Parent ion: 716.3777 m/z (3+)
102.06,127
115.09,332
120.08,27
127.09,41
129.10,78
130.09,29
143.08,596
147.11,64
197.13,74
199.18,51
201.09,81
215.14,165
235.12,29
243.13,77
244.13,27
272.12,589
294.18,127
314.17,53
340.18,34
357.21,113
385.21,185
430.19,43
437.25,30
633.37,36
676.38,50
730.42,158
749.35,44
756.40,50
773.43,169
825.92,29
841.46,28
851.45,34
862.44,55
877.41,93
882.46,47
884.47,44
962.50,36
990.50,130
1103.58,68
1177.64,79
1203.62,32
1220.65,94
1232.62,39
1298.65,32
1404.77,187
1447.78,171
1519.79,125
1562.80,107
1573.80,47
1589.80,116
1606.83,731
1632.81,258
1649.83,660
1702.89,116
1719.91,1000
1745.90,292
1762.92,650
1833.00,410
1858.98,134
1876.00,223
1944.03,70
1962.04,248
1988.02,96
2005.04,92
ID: AAEILSDNIYRQPPNK[+43.0058]FK (85%)
Modifications: carbamylation on K16
Chemical formula: C96H151N27O29
Theoretical neutral mass: 2146.1171 Da
Mass error: -2.7 ppm
Intensity explained: 58%
Bond coverage: 11 of 17
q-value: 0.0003
Protein match: Nebulin (Neb, A0A571BF58)
Protein's organism: Mus musculus
Matched peaks:
- y(13), 1649.83
- y(14), 1762.92
- b(2), 143.08
- b(3), 272.12
- a(2), 115.09
- y(14)-NH3, 1745.90
- y(13)-NH3, 1632.81
- y(15), 1876.00
- b(4), 385.21
- y(11), 1447.78
- y(6), 773.43
- EI-CO internal, 215.14
- y(15)-NH3, 1858.98
- Imm-E, 102.06
- y(2), 294.18
- a(4), 357.21
- y(12), 1562.80
- y(16)-NH3, 1988.02
- y(9), 1220.65
- y(16), 2005.04
- AE internal, 201.09
- y(1)-H2O, 129.10
- EI internal, 243.13
- y(1), 147.11
- AEI internal, 314.17
- y(6)-NH3, 756.40
- y(5), 676.38
- y(7)-NH3, 884.47
- LSDN internal, 430.19
- y(9)-NH3, 1203.62
- y(1)-NH3, 130.09
- a(3), 244.13
- Imm-F, 120.08

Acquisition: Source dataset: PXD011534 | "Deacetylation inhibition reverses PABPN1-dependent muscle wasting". The material is from Mus musculus. Muscle protein reduced (DTT), alkylated (IAA), trypsin-digested; acetyl-lysine peptides enriched with PTMScan immunoaffinity beads, C18 cleanup; one-hour gradient on Q Exactive HF, technical duplicates. Recorded for this sample: genotype: PABPN1 knockdown (shRNA); extract: acetyl-lysine peptide enrichment. The sample was digested using trypsin.